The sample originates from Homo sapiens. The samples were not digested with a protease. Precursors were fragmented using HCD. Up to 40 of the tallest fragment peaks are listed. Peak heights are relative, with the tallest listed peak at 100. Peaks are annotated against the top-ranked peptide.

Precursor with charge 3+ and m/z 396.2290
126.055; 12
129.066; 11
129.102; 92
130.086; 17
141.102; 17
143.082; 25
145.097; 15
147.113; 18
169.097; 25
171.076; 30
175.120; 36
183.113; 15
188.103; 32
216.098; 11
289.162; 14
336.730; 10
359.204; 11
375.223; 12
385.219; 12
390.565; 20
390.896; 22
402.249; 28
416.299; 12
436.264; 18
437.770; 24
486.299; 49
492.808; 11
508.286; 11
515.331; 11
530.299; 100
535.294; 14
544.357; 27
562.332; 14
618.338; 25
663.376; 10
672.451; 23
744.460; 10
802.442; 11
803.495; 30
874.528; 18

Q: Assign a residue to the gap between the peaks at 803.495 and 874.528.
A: It works out to 71.033, which fits alanine (A) (residue mass 71.037).

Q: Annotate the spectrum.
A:
  175.120 y1 +R
  416.299 y3 +IK
  544.357 y4 +Q
  672.451 y5 +K
  336.730 y5(2+)
  803.495 y6 +M
  402.249 y6(2+)
  874.528 y7 +A
  437.770 y7(2+)
  486.299 y8(2+) +P
  216.098 b2 +NT
  188.103 a2

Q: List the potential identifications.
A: NTPAMKQIKR, probability 0.99

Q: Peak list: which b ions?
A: b2.